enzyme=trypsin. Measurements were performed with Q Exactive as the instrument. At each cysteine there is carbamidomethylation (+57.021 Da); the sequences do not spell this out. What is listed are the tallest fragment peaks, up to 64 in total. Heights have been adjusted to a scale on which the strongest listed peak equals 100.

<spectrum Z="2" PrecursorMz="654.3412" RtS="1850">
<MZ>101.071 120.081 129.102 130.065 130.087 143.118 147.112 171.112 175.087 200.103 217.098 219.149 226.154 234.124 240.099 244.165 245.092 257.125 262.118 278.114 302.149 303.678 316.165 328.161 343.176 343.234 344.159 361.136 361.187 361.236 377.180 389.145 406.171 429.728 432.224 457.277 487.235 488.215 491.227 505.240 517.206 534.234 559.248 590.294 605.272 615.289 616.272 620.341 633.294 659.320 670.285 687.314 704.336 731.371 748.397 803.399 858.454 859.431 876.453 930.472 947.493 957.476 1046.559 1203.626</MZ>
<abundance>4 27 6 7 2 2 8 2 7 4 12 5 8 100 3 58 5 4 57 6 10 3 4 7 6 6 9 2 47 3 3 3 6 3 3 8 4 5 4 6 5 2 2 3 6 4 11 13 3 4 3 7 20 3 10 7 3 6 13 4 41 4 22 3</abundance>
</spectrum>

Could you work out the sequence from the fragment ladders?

Given a precursor m/z of 654.3412 and a charge of 2+, the neutral mass equals 1306.668 Da.

With water plus a proton (19.018) as the starting point, the y ladder from the C-terminus reads:
y1 147.112: +128.094 = K
y2 244.165: +97.053 = P
y3 343.234: +99.069 = V
y4 457.277: +114.043 = N
y5 620.341: +163.064 = Y
y6 748.397: +128.056 = Q
y7 876.453: +128.056 = Q
y8 947.493: +71.040 = A
y9 1046.559: +99.066 = V
Subtracting the last y ion from MH+: 261.12 = tentatively F + N, order unknown

Starting from a proton (1.007), the b series reads from the N-terminus:
b2 262.118: +261.111 = tentatively F + N, order unknown
b3 361.187: +99.069 = V
b4 432.224: +71.037 = A

That gives <gap 261.111>VAQQYNVPK; these steps do not settle the rest.

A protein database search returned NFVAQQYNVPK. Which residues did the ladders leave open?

261.111: NF, 261.111 by calculation
Peptide mass: 1306.667 Da (calculated).

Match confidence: almost certain
Peak identities: 147.112 -> y1; 244.165 -> y2; 343.234 -> y3; 457.277 -> y4; 620.341 -> y5; 748.397 -> y6; 876.453 -> y7; 947.493 -> y8; 1046.559 -> y9; 262.118 -> b2; 361.187 -> b3; 432.224 -> b4; 129.102 -> y1-H2O; 130.087 -> y1-NH3; 226.154 -> y2-H2O; 731.371 -> y6-NH3; 859.431 -> y7-NH3; 930.472 -> y8-NH3; 245.092 -> b2-NH3; 343.176 -> b3-H2O; 344.159 -> b3-NH3; 234.124 -> a2; 143.118 -> internal VA-CO; 171.112 -> internal VA; 200.103 -> internal AQ; 257.125 -> internal QQ; 278.114 -> internal YN; 328.161 -> internal AQQ; 377.180 -> internal YNV; 406.171 -> internal QYN; 491.227 -> internal AQQY; 505.240 -> internal QYNV; 534.234 -> internal QQYN; 101.071 -> Q immonium; 120.081 -> F immonium